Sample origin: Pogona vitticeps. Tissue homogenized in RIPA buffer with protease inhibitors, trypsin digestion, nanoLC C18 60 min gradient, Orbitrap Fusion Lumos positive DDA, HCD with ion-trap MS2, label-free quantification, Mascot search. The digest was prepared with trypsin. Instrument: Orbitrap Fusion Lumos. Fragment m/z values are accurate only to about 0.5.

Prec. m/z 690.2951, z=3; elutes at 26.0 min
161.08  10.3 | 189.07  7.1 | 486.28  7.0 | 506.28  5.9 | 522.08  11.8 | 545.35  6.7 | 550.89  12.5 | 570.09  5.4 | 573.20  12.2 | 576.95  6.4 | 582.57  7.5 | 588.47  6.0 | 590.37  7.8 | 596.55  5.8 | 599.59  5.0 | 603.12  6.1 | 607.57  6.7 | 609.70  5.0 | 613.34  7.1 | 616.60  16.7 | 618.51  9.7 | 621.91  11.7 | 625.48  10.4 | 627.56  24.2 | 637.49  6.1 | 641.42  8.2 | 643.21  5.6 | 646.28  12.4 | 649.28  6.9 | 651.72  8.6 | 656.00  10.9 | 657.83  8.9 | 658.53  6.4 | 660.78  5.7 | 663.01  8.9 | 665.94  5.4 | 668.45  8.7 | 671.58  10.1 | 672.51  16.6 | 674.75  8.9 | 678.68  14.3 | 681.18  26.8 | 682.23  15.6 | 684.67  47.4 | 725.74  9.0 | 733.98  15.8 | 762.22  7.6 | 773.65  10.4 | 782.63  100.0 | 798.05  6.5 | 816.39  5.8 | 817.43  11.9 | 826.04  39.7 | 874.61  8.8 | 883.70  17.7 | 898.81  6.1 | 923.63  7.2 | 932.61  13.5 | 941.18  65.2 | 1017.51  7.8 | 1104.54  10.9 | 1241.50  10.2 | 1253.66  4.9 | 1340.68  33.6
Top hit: GMDDSPPKHSSNNESHSSR (prob. 0.99)
Formula: C80H125N29O34S | Calculated mass: 2067.8664 Da | Mass error: -1.4 ppm | Source protein: Phosphatidylserine synthase (PTDSS1, A0A6J0T0Y4) | Position in protein: 438-456 | Order not fixed by the main ion series: P7-K8, S11-N12, N13-E14, H16-R19
Fragment ions: 486.28 -> y4, 573.20 -> y5 +S, 816.39 -> y7 +NE, 1017.51 -> y9 +SN, 1104.54 -> y10 +S, 1241.50 -> y11 +H, 733.98 -> y13++ +PK, 782.63 -> y14++ +P, 522.08 -> y14+++, 826.04 -> y15++ +S, 883.70 -> y16++ +D, 941.18 -> y17++ +D, 671.58 -> y18+++ +M, 189.07 -> b2 +GM, 506.28 -> b5 +DDS, 603.12 -> b6 +P, 1253.66 -> b12, 627.56 -> b12++, 874.61 -> y16-H2O++, 618.51 -> b12-H2O++, 161.08 -> a2